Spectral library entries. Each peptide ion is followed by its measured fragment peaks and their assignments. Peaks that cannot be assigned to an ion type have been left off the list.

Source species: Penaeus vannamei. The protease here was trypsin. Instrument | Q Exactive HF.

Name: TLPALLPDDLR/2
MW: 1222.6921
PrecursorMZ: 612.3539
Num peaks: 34
141.102 384 internal PA-CO
158.092 17 y1-NH3
169.097 847 internal PA
175.119 121 y1
185.128 16 internal AL
187.144 682 a2
199.181 37 internal LL-CO
213.087 10 internal PD
215.139 124 b2
227.176 20 internal LL
271.175 17 y2-NH3
282.181 889 internal LPA
288.202 807 y2
308.158 37 y5^2
312.191 17 b3
328.114 58 internal PDD
364.703 11 y6^2
365.216 36 b4-H2O
383.230 26 b4
395.264 115 internal LPAL
403.229 191 y3
441.194 53 internal LPDD
478.301 24 b5-H2O
501.233 20 y4-NH3
505.285 33 y9^2
518.254 15 y4
591.388 11 b6-H2O
598.285 74 y5-NH3
615.309 999 y5
711.366 16 y6-NH3
728.393 351 y6
841.477 442 y7
912.513 274 y8
1009.567 341 y9
Conf.: 0.99

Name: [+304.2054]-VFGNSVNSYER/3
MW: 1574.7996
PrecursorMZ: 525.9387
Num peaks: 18
102.055 139 imm(E)
136.075 184 imm(Y)
175.119 348 y1
304.161 77 y2
376.282 146 a1
404.275 999 b1
450.199 68 y3-NH3
467.224 88 y3
551.344 227 b2
554.256 222 y4
608.366 225 b3
651.271 224 y5-NH3
668.299 818 y5
722.409 204 b4
767.370 144 y6
791.427 170 b5-H2O
809.435 113 b5
854.399 102 y7
Conf.: 0.99

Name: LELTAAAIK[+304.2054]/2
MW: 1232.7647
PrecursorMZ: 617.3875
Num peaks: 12
215.139 481 a2
243.133 862 b2
268.165 161 internal LTA-H2O
286.177 103 internal LTA
356.220 101 b3
415.215 102 internal ELTA
451.315 999 y1
564.401 359 y2
635.437 339 y3
706.473 347 y4
777.508 189 y5
878.563 164 y6
Conf.: 0.99